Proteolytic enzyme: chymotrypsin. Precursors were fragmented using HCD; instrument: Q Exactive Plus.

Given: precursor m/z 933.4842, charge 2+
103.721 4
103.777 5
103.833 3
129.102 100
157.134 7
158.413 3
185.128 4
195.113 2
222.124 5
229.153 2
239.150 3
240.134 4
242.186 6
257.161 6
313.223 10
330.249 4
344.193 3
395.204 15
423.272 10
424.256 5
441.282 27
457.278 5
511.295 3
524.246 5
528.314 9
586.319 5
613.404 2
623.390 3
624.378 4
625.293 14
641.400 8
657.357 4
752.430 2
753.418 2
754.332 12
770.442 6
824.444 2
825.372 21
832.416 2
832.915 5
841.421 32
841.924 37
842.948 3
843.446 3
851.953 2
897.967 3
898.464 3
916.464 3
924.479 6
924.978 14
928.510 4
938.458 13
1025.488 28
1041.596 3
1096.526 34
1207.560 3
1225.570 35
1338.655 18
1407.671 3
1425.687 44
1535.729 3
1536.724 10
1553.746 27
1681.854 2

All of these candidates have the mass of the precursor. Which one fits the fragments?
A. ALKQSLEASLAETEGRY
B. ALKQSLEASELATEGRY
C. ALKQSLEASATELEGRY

Answer: A
The matched b and y ions number 24 for A, 21 for B and 20 for C.

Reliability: 99%
Peak annotations: 395.204 [y3], 524.246 [y4], 625.293 [y5], 754.332 [y6], 825.372 [y7], 938.458 [y8], 1025.488 [y9], 1096.526 [y10], 1225.570 [y11], 1338.655 [y12], 1425.687 [y13], 1553.746 [y14], 1681.854 [y15], 841.421 [y15++], 897.967 [y16++], 185.128 [b2], 313.223 [b3], 441.282 [b4], 528.314 [b5], 641.400 [b6], 770.442 [b7], 928.510 [b9], 1041.596 [b10], 842.948 [b16++], 1207.560 [y11-H2O], 1407.671 [y13-H2O], 1535.729 [y14-H2O], 1536.724 [y14-NH3], 832.416 [y15-H2O++], 832.915 [y15-NH3++], 423.272 [b4-H2O], 424.256 [b4-NH3], 623.390 [b6-H2O], 624.378 [b6-NH3], 752.430 [b7-H2O], 753.418 [b7-NH3], 824.444 [b8-NH3], 157.134 [a2], 613.404 [a6], 924.479 [precursor-H2O++], 924.978 [precursor-NH3++], 242.186 [LK internal], 257.161 [KQ internal], 344.193 [KQS internal], 457.278 [LKQS internal], 841.924 [y15++ 13C], 843.446 [b16++ 13C], 898.464 [y16++ 13C]